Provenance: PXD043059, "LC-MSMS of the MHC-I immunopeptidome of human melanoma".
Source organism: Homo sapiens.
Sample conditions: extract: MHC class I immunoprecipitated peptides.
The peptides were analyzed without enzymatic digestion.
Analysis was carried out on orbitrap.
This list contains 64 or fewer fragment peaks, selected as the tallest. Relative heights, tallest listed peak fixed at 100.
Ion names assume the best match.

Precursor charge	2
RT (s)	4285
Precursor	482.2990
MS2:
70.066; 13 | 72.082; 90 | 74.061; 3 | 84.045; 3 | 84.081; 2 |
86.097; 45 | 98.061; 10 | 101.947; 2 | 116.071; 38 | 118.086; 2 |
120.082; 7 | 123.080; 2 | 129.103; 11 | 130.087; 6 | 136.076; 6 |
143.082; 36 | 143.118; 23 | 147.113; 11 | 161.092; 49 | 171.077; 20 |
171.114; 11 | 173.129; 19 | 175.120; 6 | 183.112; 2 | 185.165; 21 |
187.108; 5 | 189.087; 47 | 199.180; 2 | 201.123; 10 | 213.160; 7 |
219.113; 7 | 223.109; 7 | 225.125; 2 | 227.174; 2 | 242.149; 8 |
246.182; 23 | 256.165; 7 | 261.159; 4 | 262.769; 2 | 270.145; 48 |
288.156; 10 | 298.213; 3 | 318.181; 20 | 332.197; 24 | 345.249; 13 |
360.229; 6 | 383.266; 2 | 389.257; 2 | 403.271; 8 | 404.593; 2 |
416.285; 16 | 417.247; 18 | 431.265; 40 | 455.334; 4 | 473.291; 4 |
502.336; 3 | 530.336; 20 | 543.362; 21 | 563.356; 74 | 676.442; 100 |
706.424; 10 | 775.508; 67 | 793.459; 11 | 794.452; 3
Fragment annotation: 147.113: y1 +K, 246.182: y2 +V, 345.249: y3 +V, 416.285: y4 +A, 563.356: y5 +F, 676.442: y6 +I, 775.508: y7 +V, 189.087: b2 +ST, 288.156: b3 +V, 129.103: y1-H2O, 130.087: y1-NH3, 171.077: b2-H2O, 270.145: b3-H2O, 161.092: a2, 473.291: parent-H2O++, 143.118: int(AV-CO), 171.114: int(AV), 173.129: int(TV-CO), 183.112: int(TV-H2O), 185.165: int(VI-CO), 201.123: int(TV), 213.160: int(VI), 219.113: int(FA), 261.159: int(IF), 318.181: int(FAV), 332.197: int(IFA), 360.229: int(VIF), 431.265: int(VIFA), 72.082: V immonium, 74.061: T immonium, 84.081: K-NH3 immonium, 86.097: L/I immonium, 120.082: F immonium
Candidate sequences:
  STVIFAVVK, near certain, 99%
Molecular formula: C46H78N10O12
Matched intensity: 76%
Source protein: Melanin-concentrating hormone receptor 1 (MCHR1, Q99705)
Protein positions: 59-67
Protein's organism: Homo sapiens
Residues whose order the peaks leave open: S1-T2